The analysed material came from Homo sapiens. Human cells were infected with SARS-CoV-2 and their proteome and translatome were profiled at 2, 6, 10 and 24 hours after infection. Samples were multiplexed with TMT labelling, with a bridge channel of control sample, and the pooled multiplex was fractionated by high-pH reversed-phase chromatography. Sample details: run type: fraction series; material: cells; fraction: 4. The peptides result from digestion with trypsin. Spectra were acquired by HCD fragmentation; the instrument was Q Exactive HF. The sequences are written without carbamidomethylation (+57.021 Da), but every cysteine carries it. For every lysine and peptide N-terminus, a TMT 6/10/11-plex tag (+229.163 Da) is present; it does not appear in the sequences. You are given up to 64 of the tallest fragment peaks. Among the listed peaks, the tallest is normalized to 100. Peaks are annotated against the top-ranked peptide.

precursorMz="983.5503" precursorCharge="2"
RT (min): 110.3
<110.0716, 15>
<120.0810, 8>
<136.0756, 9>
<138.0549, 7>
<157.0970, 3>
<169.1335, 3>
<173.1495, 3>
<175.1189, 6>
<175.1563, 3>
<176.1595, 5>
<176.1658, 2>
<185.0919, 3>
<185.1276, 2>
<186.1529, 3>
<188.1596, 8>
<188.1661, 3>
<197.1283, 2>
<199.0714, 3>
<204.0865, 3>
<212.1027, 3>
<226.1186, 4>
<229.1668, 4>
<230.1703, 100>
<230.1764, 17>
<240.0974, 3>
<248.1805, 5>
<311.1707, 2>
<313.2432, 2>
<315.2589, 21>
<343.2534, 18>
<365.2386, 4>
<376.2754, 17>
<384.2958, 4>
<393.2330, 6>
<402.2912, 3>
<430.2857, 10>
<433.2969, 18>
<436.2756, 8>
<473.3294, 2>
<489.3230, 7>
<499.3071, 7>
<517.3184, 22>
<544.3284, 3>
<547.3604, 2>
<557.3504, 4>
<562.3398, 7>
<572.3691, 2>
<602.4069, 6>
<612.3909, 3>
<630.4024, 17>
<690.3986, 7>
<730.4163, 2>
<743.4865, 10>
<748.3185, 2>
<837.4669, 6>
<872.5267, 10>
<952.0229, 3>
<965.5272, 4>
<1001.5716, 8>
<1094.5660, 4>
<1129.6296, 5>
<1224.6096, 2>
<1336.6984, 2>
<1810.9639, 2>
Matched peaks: 230.1703 whole tag; 517.3184 b3; 315.2589 a1; 433.2969 y2; 343.2534 b1; 376.2754 y1; 630.4024 b4; 430.2857 b2; 743.4865 b5; 872.5267 b6; 1001.5716 b7; 120.0810 immonium F; 562.3398 y3; 690.3986 y4; 499.3071 b3-H2O; 489.3230 a3; 837.4669 y5; 602.4069 a4; 1129.6296 b8; 1094.5660 y7; 965.5272 y6; 612.3909 b4-H2O; 402.2912 a2; 544.3284 y3-H2O; 1336.6984 y9
Top candidate: ISSLLEEQFQQ[Deamidated]GK (0.98)
Modifications: deamidation on Q11 | Chemical formula: C82[13C]8H146N18[15N]2O28 | Monoisotopic mass: 1965.0825 Da | Share of listed intensity explained: 66% | Cleavages seen: 12 of 12 | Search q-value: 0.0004 | Protein match: Small ribosomal subunit protein eS8 (RPS8, P62241) | Residues: 158-170 | Stretches of unproven order: none